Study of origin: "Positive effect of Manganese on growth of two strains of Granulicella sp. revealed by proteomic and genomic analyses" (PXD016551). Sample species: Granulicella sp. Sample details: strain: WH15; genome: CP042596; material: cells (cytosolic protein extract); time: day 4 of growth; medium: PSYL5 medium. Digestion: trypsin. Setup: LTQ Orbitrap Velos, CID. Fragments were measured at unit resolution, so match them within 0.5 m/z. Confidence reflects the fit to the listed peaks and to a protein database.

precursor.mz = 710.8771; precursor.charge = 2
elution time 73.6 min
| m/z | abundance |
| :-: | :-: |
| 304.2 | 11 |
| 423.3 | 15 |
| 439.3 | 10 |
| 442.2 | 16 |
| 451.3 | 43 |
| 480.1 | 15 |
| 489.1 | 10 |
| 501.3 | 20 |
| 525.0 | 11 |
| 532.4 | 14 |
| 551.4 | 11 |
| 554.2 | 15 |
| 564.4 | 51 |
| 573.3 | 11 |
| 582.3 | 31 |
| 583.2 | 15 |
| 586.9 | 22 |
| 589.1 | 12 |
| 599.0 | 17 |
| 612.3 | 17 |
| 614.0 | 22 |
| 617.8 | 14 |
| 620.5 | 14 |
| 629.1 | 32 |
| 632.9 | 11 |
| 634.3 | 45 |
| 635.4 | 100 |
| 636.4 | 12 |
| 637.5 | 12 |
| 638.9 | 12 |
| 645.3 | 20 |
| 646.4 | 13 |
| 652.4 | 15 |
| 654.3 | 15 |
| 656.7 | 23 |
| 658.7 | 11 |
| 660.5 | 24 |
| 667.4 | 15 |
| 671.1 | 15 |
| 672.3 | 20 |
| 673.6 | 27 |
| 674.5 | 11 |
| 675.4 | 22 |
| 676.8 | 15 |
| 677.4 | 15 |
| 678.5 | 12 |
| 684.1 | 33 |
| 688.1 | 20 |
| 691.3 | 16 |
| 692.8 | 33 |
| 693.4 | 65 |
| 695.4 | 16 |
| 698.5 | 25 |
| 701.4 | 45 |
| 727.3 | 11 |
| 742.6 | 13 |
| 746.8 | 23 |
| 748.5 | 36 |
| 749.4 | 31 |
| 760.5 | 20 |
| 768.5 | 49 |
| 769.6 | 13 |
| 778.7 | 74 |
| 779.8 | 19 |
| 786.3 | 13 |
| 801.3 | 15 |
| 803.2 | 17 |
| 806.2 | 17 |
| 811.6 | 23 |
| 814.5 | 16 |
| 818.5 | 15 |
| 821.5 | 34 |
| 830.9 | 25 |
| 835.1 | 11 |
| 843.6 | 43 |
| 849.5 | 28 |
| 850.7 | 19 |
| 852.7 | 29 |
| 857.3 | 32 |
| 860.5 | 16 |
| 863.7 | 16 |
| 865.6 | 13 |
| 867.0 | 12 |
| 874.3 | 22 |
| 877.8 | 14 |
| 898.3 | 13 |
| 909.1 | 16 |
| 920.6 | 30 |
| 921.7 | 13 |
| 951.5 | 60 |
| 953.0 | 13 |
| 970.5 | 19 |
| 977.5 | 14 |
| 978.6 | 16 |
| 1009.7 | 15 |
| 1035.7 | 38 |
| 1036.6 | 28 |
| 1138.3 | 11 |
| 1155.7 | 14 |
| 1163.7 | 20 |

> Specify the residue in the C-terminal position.
R = arginine.

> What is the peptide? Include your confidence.
GSLQDATIALFER
Estimated probability: 95%

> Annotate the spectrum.
304.2: y2, 451.3: y3, 501.3: b5, 564.4: y4, 582.3: y10++, 635.4: y5, 636.4: y5 iso1, 701.4: precursor-H2O++, 748.5: y6, 849.5: y7, 850.7: y7 iso1, 920.6: y8, 921.7: y8 iso1, 970.5: b10, 1035.7: y9, 1036.6: y9 iso1, 1163.7: y10

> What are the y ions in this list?
y2, y3, y4, y5, y6, y7, y8, y9 and y10.